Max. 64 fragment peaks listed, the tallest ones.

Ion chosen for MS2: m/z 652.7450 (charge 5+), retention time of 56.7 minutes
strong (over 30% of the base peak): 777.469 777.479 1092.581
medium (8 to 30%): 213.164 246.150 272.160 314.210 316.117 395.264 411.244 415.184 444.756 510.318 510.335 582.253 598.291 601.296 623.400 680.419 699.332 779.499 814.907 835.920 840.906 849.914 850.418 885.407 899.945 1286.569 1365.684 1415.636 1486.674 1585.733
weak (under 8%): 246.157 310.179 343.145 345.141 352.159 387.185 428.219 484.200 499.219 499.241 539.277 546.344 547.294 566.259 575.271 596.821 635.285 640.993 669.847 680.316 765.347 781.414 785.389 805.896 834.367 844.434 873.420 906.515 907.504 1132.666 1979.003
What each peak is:
* 411.244 = y3
* 510.318 = y4
* 623.400 = y5
* 680.419 = y6
* 777.469 = y7
* 906.515 = y8
* 1092.581 = y10
* 213.164 = b2
* 314.210 = b3
* 849.914 = b16^2
* 785.389 = b23^3
* 444.756 = y8-18^2
* 395.264 = b4-18
* 805.896 = b15-17^2
* 840.906 = b16-18^2
* 272.160 = LSA internal
* 415.184 = VGEE internal
* 850.418 = b16^2 13C
Rank 1: VITVEDHYKEGGLGEAVLSAVGEEPGIVVHR, probability 90%
Modified residues: none
Elemental formula: C144H231N39O47
Precursor error: +0.0 ppm
Cleavages seen: 10 of 30
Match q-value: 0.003
Measured neutral mass: 3258.689 Da
Residues whose order the peaks leave open: V1-I2, V4-A16, V17-V21, G22-E23, V29-R31

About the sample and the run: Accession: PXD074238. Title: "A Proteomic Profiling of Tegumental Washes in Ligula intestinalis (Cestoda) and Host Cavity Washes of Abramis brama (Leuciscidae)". Sample details: extract: PBS wash with protease inhibitors. enzyme=trypsin. What were the spectra measured on? timsTOF Pro.